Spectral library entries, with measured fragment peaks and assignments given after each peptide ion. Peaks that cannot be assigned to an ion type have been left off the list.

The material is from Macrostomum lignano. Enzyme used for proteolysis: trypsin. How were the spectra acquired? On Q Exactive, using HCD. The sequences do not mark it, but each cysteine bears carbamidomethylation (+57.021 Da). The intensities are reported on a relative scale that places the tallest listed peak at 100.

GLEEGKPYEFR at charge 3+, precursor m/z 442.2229
102.056, 9 imm E
120.081, 22 imm F
136.076, 36 imm Y
143.118, 100 a(2)
158.093, 5 y(1)-NH3
171.113, 18 b(2)
175.119, 19 y(1)
186.124, 42 int(GK)
215.139, 10 int(LE-CO)
233.129, 5 int(PY-CO)
243.134, 5 int(LE)
261.124, 3 int(PY)
322.187, 22 y(2)
356.175, 10 y(5) 2+
390.166, 5 int(PYE)
451.230, 6 y(3)
504.252, 6 y(8)-H2O 2+
568.773, 7 y(9)-H2O 2+
577.780, 3 y(9) 2+
614.293, 8 y(4)
694.320, 5 y(5)-NH3
711.348, 99 y(5)
896.464, 7 y(7)
Estimated confidence: 99%